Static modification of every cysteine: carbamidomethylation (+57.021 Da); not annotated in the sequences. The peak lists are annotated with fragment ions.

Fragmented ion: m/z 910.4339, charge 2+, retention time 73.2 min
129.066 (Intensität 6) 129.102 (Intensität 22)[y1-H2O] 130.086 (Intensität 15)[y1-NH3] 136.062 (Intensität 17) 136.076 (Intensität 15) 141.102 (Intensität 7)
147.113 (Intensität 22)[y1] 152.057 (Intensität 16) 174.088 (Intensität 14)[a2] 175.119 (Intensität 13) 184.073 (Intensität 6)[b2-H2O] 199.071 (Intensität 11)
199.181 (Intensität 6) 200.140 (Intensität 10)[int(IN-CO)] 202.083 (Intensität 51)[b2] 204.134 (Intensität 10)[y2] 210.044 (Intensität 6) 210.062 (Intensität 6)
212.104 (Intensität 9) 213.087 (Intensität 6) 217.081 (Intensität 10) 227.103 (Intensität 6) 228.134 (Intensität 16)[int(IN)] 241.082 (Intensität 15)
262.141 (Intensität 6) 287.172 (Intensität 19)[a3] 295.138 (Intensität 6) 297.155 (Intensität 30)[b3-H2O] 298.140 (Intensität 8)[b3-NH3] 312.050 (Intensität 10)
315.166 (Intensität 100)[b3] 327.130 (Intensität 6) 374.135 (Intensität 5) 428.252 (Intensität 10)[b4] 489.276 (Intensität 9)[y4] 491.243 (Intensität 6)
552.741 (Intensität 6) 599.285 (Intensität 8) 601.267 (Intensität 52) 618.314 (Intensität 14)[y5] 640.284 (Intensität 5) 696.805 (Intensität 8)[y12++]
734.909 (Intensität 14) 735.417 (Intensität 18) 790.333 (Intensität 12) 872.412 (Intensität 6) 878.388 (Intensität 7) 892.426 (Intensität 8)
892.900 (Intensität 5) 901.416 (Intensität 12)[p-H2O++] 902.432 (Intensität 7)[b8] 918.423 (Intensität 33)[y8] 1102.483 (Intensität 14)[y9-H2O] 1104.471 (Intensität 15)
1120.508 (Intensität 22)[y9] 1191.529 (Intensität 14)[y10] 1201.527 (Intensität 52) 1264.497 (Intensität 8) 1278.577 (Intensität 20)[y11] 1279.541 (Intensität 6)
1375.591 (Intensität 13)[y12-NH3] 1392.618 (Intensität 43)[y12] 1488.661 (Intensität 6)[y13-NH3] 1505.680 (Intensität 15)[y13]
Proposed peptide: NSLINSAW(ox)GNEEREGK
Certainty: 90%
Also possible: none found
Mods: oxidation on W8; Matched intensity: 58%; Bonds covered: 11 of 15; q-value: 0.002; Protein: 32 kDa GBP (lec-2, Q20684); Organism: Caenorhabditis elegans; Order not shown by the fragments: N1-S2, G9-E11, R13-E14

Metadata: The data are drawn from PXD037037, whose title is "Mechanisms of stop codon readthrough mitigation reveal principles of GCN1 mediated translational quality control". The study covers Caenorhabditis elegans and Homo sapiens. Protein cleavage by trypsin. Instrument = Q Exactive HF; fragmentation = HCD.